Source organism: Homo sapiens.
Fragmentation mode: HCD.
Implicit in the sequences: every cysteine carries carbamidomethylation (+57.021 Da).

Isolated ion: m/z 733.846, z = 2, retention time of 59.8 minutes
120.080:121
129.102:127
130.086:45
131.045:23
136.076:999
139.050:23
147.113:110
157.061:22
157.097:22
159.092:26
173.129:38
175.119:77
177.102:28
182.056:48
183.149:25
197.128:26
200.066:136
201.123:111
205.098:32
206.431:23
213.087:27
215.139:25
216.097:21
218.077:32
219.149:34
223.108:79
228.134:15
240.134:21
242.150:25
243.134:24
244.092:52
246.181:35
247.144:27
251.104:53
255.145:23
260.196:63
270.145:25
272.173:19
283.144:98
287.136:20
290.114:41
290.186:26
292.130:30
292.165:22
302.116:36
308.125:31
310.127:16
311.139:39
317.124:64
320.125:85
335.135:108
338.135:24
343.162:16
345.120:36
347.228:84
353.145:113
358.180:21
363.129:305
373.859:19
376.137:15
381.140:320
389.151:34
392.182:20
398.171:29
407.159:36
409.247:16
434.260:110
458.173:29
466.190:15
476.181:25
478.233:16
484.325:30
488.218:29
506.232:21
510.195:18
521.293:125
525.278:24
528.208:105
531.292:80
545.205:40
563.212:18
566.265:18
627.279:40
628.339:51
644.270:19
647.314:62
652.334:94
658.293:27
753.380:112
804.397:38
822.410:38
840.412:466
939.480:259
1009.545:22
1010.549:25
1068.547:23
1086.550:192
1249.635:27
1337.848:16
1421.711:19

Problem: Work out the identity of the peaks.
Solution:
y1+ +K 147.113
y2+ +I 260.196
y3+ +S 347.228
y4+ +S 434.260
y5+ +S 521.293
y6+ +M 652.334
y7+ +T 753.380
y8+ +S 840.412
y9+ +V 939.480
y10+ +F 1086.550
b1+ +(carb)-S 131.045
b2+ +S 218.077
b3+ +Y 381.140
b4+ +F 528.208
b5+ +V 627.279
y1-H2O+ 129.102
y1-NH3+ 130.086
y8-H2O+ 822.410
y10-H2O+ 1068.547
b2-H2O+ 200.066
b3-H2O+ 363.129
b4-H2O+ 510.195
a3+ 353.145
internal SI-CO 173.129
internal SI 201.123
internal FV-CO 219.149
internal SY-CO 223.108
internal FV 247.144
internal SY 251.104
internal YF-CO 283.144
internal STM-H2O 302.116
internal YF 311.139
internal STM 320.125
internal SYF 398.171
internal STMS 407.159
imm. F 120.080
imm. Y 136.076

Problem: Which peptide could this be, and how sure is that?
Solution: {"(carb)-SSYFVSTMSSSIK": "99%"}

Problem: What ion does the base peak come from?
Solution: The ion imm. Y gives the peak at m/z 136.076; it corresponds to the immonium ion of tyrosine.

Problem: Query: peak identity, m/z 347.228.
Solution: Assignment for m/z 347.228: y3+, i.e. the last 3 residues (SIK), charge 1+.